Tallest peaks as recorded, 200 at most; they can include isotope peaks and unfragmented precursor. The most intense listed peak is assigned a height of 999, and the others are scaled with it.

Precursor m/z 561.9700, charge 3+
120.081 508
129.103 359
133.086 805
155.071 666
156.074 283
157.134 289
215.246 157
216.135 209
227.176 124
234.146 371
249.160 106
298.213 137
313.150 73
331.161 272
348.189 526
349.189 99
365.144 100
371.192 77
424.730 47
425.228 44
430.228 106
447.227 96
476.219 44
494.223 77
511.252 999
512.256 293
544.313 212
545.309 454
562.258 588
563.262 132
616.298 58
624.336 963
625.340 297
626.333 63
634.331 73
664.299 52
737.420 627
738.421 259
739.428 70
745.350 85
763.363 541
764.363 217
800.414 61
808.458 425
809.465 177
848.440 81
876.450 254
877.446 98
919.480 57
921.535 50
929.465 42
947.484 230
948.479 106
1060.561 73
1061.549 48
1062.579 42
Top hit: SKDVFGELALLYNSK [high, 99%]
Elemental formula: C77H122N18O24; Mass error: +0.1 ppm; Explained intensity: 66%; Bond coverage: 10 of 14; Source protein: cAMP-dependent protein kinase regulatory subunit (PF3D7_1223100, Q7KQK0); Residues: 253-267
Annotated peaks: 511.252 (y4) | 624.336 (y5) | 737.420 (y6) | 763.363 (b7) | 348.189 (y3) | 120.081 (immonium F) | 808.458 (y7) | 234.146 (y2) | 129.103 (y1-H2O) | 625.340 (y5 13C) | 512.256 (y4 13C) | 331.161 (b3) | 738.421 (y6 13C) | 876.450 (b8) | 947.484 (b9) | 764.363 (b7 13C) | 216.135 (b2) | 809.465 (y7 13C) | 298.213 (LAL internal) | 227.176 (LL internal) | 430.228 (b4) | 365.144 (YNS internal) | 349.189 (y3 13C) | 877.446 (b8 13C) | 447.227 (FGEL internal) | 745.350 (b7-H2O) | 494.223 (y4-NH3) | 371.192 (GELA internal) | 1060.561 (b10) | 313.150 (b3-H2O) | 739.428 (y6 13C2) | 921.535 (y8) | 929.465 (b9-H2O)

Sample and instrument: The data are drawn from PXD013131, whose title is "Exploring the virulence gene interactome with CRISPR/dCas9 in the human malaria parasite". Organism(s): Plasmodium falciparum 3D7. Formaldehyde cross-linked ring-stage parasites, nuclear chromatin sonicated, anti-HA immunoprecipitation of dCas9-3HA, on-bead trypsin/LysC digestion, C18 StageTip desalting; nanoLC-MS/MS data-dependent label-free on Q Exactive HF-X. Conditions of this sample: strain: 3D7. Cleavage enzyme: trypsin. Fragment spectra were generated by HCD and measured on Q Exactive HF-X.